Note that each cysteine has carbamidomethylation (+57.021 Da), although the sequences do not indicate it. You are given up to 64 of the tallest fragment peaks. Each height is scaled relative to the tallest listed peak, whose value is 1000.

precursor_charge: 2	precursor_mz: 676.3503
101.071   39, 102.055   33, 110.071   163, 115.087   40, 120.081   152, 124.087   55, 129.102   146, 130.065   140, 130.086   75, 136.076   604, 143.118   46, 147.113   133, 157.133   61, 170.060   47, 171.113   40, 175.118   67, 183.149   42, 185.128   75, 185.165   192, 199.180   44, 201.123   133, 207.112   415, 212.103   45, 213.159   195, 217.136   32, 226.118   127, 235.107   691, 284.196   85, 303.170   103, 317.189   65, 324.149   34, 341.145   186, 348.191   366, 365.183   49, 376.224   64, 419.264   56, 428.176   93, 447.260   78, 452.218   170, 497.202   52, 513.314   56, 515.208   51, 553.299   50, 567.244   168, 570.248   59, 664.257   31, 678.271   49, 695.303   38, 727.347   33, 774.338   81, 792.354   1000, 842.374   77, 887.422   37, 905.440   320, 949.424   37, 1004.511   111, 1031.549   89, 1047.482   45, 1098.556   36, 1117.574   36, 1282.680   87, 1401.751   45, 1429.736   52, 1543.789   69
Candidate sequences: {"YAIVLPQDSSMK": "99%"}
Modified residues: none; Calculated monoisotopic mass: 1350.6853 Da; Error: +0.5 ppm; Matched intensity: 72%; Measured neutral mass: 1350.686 Da; Order not fixed by the main ion series: Y1-A2, S10-M11
Ions assigned: 792.354 [y(7)] | 235.107 [b(2)] | 136.076 [imm(Y)] | 207.112 [a(2)] | 348.191 [b(3)] | 905.440 [y(8)] | 213.159 [IV internal] | 185.165 [IV-CO internal] | 341.145 [PQD internal] | 452.218 [y(4)] | 567.244 [y(5)] | 129.102 [y(1)-H2O] | 147.113 [y(1)] | 226.118 [PQ internal] | 1004.511 [y(9)] | 428.176 [PQDS internal] | 284.196 [AIV internal] | 774.338 [y(7)-H2O] | 447.260 [b(4)] | 130.086 [y(1)-NH3] | 185.128 [AI internal] | 157.133 [AI-CO internal] | 419.264 [a(4)] | 515.208 [PQDSS internal] | 678.271 [y(6)-NH3] | 365.183 [y(3)] | 101.071 [imm(Q)] | 695.303 [y(6)] | 887.422 [y(8)-H2O]

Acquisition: Sample source (organism): Schistosoma mansoni. Conditions of this sample: material: male posterior third (back end); time: adult, 45 days after mouse infection; sex: male. The proteins had been digested by trypsin.